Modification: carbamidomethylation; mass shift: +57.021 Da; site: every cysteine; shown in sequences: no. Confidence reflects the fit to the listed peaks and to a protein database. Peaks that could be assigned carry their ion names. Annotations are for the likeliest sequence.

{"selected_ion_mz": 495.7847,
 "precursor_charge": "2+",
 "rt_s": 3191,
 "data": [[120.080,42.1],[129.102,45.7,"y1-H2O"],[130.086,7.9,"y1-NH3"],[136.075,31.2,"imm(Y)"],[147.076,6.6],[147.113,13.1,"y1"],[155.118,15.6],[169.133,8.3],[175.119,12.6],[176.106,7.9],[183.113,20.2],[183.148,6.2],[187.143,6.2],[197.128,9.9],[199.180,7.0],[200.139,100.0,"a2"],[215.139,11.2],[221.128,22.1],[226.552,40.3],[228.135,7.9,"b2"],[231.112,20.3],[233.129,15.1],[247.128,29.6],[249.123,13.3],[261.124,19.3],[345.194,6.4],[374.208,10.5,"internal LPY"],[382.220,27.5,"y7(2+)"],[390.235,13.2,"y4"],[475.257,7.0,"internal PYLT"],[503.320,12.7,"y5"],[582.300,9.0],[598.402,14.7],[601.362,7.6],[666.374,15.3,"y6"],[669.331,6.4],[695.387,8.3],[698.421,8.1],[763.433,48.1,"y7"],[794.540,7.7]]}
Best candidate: NLPYLTAAK (prob. 0.99)
Formula: C46H75N11O13
Calculated monoisotopic mass: 989.5546 Da
Share of listed intensity explained: 47%
Backbone bonds with an ion: 5 of 8
Taxon: Fervidobacterium changbaicum
Measured neutral mass: 989.555 Da
Peptide ends: one end was not made by the enzyme

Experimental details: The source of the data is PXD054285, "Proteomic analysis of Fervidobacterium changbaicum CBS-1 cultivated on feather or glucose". Sample organism: Fervidobacterium changbaicum. The sample: strain: CBS-1; genome: CP026721. Protein cleavage by trypsin. The spectra were recorded on Orbitrap Exploris 480.